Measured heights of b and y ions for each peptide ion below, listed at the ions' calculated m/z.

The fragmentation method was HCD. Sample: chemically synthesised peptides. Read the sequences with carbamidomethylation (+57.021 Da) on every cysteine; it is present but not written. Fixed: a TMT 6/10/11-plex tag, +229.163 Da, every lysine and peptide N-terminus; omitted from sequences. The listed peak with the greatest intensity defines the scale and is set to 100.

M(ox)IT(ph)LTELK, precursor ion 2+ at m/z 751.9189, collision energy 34
(376.276 : 100) y1
(832.534 : 91) y5
(377.206 : 78) b1
(719.450 : 78) y4
(489.360 : 71) y2
(618.402 : 42) y3
(490.290 : 37) b2
(1126.632 : 7) y7

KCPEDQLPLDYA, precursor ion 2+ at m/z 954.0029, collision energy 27
(665.365 : 100) b7^2+
(827.947 : 96) b10^2+
(578.282 : 58) y5
(608.823 : 52) b6^2+
(1329.724 : 26) b7
(770.434 : 22) b9^2+
(909.479 : 17) b11^2+
(1088.581 : 16) b5
(713.892 : 15) b8^2+
(1216.640 : 12) b6
(587.428 : 10) b1
(747.459 : 7) b2
(819.425 : 6) y7
(691.366 : 5) y6
(253.118 : 4) y2
(368.145 : 4) y3
(973.554 : 3) b4
(481.229 : 1) y4

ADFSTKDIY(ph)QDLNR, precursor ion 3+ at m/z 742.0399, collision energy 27
(911.937 : 100) b11^2+
(612.337 : 98) b7^2+
(402.246 : 91) y3
(416.234 : 38) b2
(737.369 : 37) y9^2+
(668.879 : 30) b8^2+
(904.943 : 28) y12^2+
(175.119 : 27) y1
(554.824 : 25) b6^2+
(1025.500 : 25) b13^2+
(1001.445 : 22) y7
(968.479 : 12) b12^2+
(962.456 : 10) y13^2+
(790.394 : 9) b9^2+
(289.162 : 8) y2
(854.423 : 8) b10^2+
(517.273 : 6) y4
(831.409 : 6) y11^2+
(888.361 : 6) y6
(301.207 : 5) b1
(787.893 : 4) y10^2+

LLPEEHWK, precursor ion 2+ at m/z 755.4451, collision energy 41
(343.254 : 100) b1
(562.355 : 56) y2
(456.338 : 53) b2
(376.276 : 44) y1
(1054.552 : 36) y6
(699.414 : 24) y3
(811.476 : 20) b5
(682.434 : 11) b4
(828.457 : 10) y4
(948.535 : 10) b6
(1167.636 : 9) y7
(527.780 : 7) y6^2+
(957.499 : 3) y5